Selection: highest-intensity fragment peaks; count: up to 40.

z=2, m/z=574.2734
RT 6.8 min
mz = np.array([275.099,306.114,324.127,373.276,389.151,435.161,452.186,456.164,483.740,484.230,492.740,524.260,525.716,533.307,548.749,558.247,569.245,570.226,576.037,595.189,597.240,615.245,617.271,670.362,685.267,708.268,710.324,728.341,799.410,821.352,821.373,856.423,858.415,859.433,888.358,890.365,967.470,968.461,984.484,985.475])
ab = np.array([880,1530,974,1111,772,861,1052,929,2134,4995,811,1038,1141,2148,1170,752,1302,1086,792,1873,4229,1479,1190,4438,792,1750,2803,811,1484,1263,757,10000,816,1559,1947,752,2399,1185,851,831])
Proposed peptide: YQGEHC[+57.0215]LLK
How sure: 0.99
Calculated mass: 1146.5492 Da
Mass error: -14.7 ppm
Explained intensity: 60%
Neutral mass: 1146.532 Da
Stretches of unproven order: L8-K9
Peak annotations: 373.276 is y3, 533.307 is y4, 670.362 is y5, 799.410 is y6, 856.423 is y7, 984.484 is y8, 492.740 is y8^2, 615.245 is b5, 888.358 is b7, 483.740 is y8-H2O^2, 484.230 is y8-NH3^2, 275.099 is b2-NH3, 597.240 is b5-H2O, 306.114 is int(GEH-H2O), 324.127 is int(GEH), 452.186 is int(QGEH), 524.260 is int(HC[+57.0215]LL)

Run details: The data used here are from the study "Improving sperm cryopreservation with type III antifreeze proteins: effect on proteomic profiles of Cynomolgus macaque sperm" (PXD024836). Sample details: organism: Macaca fascicularis; material: sperm. The peptides result from digestion with trypsin. Instrument | timsTOF Pro.